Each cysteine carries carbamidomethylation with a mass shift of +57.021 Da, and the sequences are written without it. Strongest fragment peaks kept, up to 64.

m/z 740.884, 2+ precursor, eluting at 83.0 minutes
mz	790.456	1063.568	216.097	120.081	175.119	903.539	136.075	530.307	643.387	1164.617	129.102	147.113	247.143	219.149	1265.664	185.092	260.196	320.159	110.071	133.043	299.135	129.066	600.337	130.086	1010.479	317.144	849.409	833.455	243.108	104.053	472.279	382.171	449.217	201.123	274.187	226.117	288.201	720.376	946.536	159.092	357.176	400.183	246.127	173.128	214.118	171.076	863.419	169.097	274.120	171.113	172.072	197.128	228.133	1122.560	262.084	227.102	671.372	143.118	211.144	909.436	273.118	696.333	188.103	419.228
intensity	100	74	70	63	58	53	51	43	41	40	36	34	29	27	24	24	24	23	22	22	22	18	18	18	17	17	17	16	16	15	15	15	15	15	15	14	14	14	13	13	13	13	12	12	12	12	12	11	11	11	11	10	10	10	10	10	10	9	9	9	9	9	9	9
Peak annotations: 175.119 y1 +R | 288.201 y2 +L | 530.307 y4 +NQ | 643.387 y5 +I | 790.456 y6 +F | 903.539 y7 +I | 1063.568 y8 +C | 1164.617 y9 +T | 1265.664 y10 +T | 216.097 b2 +TN | 317.144 b3 +T | 299.135 b3-H2O | 400.183 b4-H2O | 188.103 a2 | 228.133 int IN | 243.108 int NQ | 246.127 int CI-CO | 262.084 int TC | 274.120 int CI | 120.081 F immonium | 133.043 C(cam) immonium
Sequences that fit:
1) TNTTCIFINQLR [confident, 99%]
Mods: only the fixed ones; Molecular formula: C63H105N19O20S; Explained intensity: 50%; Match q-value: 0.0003; Measured neutral mass: 1479.753 Da

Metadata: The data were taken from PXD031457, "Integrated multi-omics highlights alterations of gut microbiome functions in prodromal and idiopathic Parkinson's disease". The sample: organism: human gut metagenome; material: feces. The digest was prepared with trypsin. The instrument used was Q Exactive HF.